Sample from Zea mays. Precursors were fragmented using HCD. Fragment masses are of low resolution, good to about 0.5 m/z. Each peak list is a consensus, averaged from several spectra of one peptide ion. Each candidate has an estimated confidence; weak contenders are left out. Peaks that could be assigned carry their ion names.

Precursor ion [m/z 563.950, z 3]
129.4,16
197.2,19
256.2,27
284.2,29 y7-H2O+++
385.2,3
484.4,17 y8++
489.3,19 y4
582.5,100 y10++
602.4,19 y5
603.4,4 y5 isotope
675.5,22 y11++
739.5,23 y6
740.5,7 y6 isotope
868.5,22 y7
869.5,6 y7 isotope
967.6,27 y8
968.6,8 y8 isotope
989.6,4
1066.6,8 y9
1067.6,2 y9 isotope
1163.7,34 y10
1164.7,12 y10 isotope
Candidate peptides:
- GADPWPVVEHLAQDR: 99%
Mods: none
Elemental formula: C75H112N22O23
Theoretical neutral mass: 1688.8271 Da
Intensity explained: 84%